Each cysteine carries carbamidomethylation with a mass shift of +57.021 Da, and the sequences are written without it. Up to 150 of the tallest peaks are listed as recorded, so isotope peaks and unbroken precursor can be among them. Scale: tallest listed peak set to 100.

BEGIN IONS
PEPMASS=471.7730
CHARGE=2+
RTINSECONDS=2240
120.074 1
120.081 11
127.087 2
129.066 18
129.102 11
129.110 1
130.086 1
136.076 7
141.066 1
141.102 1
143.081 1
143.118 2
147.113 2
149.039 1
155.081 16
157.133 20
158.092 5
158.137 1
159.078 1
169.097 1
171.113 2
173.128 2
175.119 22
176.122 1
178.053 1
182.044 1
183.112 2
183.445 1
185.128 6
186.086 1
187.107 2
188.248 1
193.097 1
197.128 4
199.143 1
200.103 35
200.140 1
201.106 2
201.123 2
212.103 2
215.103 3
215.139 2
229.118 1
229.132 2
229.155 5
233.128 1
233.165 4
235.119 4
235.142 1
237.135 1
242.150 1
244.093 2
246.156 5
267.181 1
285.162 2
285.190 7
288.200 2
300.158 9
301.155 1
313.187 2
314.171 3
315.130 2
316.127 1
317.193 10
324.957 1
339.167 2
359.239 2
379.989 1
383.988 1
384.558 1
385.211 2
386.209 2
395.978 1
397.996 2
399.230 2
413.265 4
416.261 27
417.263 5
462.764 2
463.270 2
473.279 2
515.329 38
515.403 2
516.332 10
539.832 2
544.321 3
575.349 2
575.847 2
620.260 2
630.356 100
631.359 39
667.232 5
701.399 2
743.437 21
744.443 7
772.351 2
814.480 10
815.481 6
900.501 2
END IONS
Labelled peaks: 175.12: y1, 246.16: y2, 317.19: y3, 416.26: y4, 515.33: y5, 630.36: y6, 743.44: y7, 814.48: y8, 129.07: b2, 200.10: b3, 313.19: b4, 158.09: y1-NH3, 229.13: y2-NH3, 399.23: y4-NH3, 285.19: a4, 462.76: parent-H2O(2+), 143.08: int(AA), 143.12: int(VA-CO), 157.13: int(AI-CO), 171.11: int(VA), 185.13: int(AI), 187.11: int(DV-CO), 199.14: int(VV), 201.12: int(ID-CO), 215.10: int(DV), 229.12: int(ID), 242.15: int(VAA), 300.16: int(AID), 314.17: int(DVV), 385.21: int(DVVA), 129.11: R immonium, 158.14: int(AI-CO) isotope, 176.12: y1 isotope, 201.11: b3 isotope, 417.26: y4 isotope, 463.27: parent-H2O(2+) isotope, 516.33: y5 isotope, 631.36: y6 isotope, 744.44: y7 isotope, 815.48: y8 isotope
Peptide candidates:
  GAAIDVVAAR (very strong, 99%)
Mods: none
Elemental formula: C40H71N13O13
Calculated mass: 941.5294 Da
Neutral mass: 941.531 Da
Order not fixed by the main ion series: G1-A2

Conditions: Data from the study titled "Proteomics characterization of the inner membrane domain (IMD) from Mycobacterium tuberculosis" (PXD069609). Sample organism: Mycobacterium tuberculosis TBR27. Membrane domains of Mycobacterium tuberculosis were separated by sucrose density gradient into the inner membrane domain (IMD) and the conventional plasma membrane-cell wall fraction (PM-CW). Proteomes were compared in biological triplicates. A separate IP experiment used PyrD-HA to purify IMD vesicles, with wild-type as negative control. Membrane fractions pelleted, SDS-PAGE short run, in-gel trypsin digestion; nanoLC on C18 column, 150 min gradient, Q Exactive DDA, HCD. Conditions of this sample: material: inner membrane domain fraction; medium: Middlebrook 7H9 with OADC. Protein digestion was performed with trypsin. Analysis was carried out on Q Exactive.